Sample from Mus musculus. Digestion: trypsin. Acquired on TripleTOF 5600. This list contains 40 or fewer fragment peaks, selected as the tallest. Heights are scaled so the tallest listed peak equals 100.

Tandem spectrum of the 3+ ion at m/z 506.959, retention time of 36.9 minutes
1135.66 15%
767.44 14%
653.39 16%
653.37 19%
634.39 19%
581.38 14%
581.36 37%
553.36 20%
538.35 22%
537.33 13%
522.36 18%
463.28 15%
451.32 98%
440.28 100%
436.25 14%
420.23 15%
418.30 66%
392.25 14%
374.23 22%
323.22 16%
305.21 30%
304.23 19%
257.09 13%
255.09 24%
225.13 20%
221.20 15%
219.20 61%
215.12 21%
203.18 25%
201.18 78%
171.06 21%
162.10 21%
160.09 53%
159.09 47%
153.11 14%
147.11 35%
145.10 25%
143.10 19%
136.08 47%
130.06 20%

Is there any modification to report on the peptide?
Modified: yes (an iTRAQ 8-plex tag on the N-terminus and an iTRAQ 8-plex tag on K7).

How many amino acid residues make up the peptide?
Residue count: 7.

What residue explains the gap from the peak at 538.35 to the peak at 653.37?
Taking the difference yields 115.02, in agreement with aspartate (D), residue mass 115.03.

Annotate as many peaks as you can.
451.32: y1+; 538.35: y2+; 653.37: y3+; 418.30: b1+; 581.36: b2+; 767.44: b3+; 553.36: a2+; 136.08: Imm-Y; 159.09: Imm-W

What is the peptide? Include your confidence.
(itraq8)-LYWVDSK(itraq8)
Confidence in the match: strong

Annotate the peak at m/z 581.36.
The peak at m/z 581.36 comes from b2+, that is, the first 2 residues (LY), charge 1+.

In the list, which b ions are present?
b1, b2 and b3.

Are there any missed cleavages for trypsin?
No site was missed.